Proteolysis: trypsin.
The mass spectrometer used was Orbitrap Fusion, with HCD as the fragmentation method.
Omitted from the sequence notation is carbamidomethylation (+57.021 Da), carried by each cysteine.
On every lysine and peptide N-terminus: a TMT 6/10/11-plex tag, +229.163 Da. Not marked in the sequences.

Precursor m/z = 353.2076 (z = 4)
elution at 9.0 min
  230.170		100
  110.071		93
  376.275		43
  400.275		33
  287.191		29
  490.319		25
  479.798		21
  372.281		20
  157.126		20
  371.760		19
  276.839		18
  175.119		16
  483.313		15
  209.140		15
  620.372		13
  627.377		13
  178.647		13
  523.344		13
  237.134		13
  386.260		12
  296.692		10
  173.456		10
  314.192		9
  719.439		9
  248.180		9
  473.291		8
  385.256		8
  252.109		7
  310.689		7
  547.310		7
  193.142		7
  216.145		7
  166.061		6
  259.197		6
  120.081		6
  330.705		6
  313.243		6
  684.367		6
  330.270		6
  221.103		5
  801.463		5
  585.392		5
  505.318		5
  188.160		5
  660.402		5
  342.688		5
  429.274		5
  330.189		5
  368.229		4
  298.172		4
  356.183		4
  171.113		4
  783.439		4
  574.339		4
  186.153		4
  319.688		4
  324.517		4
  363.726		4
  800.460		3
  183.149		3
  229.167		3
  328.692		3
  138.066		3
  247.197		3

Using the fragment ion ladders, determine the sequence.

With a charge of 4+, the precursor at m/z 353.2076 amounts to 1408.801 Da as a neutral molecule.

y ladder, starting at 19.018 for water plus a proton, read from the C-terminus:
y1 376.275: +357.257 = K(+229.16)
y2 490.319: +114.044 = N
y3 627.377: +137.058 = H
MH+ - last y ion: 782.43 = an open gap

b ladder as read from the N-terminus, with a proton (1.007) as the base:
b1 287.191: +286.184 = G with the terminal +229.16
b2 400.275: +113.084 = L/I
b3 547.310: +147.035 = M(+15.99)
b4 684.367: +137.057 = H
b5 783.439: +99.072 = V
The last b ion falls 608.36 short of MH+ minus water, which corresponds to an open gap

Matched to GLM[+15.9949]HVHNK, 1408.801 Da calc. These steps cannot tell L from I.

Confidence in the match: 99%
What each peak is:
110.071,immonium H
230.170,whole tag
259.197,a1+
287.191,b1+
314.192,y3++
342.688,b4++
363.726,y4++
372.281,a2+
376.275,y1+
400.275,b2+
473.291,y2-NH3+
483.313,b3-CH4SO+
490.319,y2+
547.310,b3+
620.372,b4-CH4SO+
627.377,y3+
684.367,b4+
719.439,b5-CH4SO+
783.439,b5+